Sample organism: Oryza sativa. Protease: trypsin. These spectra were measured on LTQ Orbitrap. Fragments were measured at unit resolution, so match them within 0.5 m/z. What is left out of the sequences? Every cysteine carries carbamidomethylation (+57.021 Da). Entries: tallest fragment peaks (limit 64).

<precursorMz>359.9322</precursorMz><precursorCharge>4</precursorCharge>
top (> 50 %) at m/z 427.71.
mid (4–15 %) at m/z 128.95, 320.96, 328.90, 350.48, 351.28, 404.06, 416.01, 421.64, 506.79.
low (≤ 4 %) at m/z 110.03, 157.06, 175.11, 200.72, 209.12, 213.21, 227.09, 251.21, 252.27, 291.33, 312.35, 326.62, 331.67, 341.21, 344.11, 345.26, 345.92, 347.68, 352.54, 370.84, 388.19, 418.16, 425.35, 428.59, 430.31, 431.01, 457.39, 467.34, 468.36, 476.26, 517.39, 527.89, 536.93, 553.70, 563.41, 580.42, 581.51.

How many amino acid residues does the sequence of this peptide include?
Number of residues: 13.

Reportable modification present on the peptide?
No, none to report.

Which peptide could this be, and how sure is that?
GVAHCHGHGVLHR
Confidence: 0.99
Other contenders: none

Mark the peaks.
ion	m/z
y1	175.11
y2	312.35
b6++	331.67
y10+++	404.06
y3	425.35
y11+++	427.71
b10++	506.79
y9++	536.93
y5	581.51

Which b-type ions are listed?
b6 and b10.

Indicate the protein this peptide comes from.
Cyclin-dependent kinase B1-1 (CDKB1-1, Q8L4P8), residues 123 to 135.

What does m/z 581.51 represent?
What appears at m/z 581.51 is y5, namely the last 5 residues (GVLHR), charge 1+.

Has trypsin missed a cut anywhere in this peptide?
Missed sites: 0.